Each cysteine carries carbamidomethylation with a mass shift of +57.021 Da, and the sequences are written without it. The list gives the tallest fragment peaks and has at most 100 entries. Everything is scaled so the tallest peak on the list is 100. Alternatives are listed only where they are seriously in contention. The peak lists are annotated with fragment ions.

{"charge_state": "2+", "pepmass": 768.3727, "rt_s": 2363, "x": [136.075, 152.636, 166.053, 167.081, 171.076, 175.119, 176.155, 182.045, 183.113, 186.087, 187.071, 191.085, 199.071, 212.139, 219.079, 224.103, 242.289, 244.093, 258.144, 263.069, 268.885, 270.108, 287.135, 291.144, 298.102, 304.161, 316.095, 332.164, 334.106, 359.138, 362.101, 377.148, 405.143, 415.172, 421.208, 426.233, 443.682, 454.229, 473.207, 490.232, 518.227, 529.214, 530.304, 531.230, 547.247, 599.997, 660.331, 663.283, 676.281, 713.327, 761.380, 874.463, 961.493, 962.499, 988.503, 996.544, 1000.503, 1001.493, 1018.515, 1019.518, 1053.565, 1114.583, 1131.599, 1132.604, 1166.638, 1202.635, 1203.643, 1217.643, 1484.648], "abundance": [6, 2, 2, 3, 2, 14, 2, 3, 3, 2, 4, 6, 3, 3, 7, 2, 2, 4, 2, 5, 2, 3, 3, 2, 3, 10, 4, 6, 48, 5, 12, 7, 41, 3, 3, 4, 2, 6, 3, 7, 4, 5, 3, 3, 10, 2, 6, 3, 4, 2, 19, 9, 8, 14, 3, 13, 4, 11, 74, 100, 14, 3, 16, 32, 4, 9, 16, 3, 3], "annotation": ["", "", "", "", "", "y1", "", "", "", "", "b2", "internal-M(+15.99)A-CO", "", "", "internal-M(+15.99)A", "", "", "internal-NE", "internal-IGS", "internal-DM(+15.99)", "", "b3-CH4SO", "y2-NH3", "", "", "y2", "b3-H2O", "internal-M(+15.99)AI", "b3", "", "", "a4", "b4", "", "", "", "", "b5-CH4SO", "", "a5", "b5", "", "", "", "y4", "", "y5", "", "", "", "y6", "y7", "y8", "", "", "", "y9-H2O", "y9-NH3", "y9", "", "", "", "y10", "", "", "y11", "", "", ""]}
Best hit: ADM(+15.99)AIGSLTINEER, 99%
Mods: oxidation on M3 | Calculated mass: 1534.7297 Da | Share of listed intensity explained: 53% | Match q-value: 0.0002 | Residues the ladder does not order: A1-D2, N11-E12

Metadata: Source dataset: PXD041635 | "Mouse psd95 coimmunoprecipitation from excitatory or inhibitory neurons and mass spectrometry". Organism(s): Mus musculus. The sample: genotype: PSD95-GFP knock-in, Cre in vGAT inhibitory neurons; neuron type: inhibitory; extract: GFP nanobody pull-down of PSD95 complexes. Protease used: trypsin. Fragmentation was carried out by HCD, with LTQ as the instrument.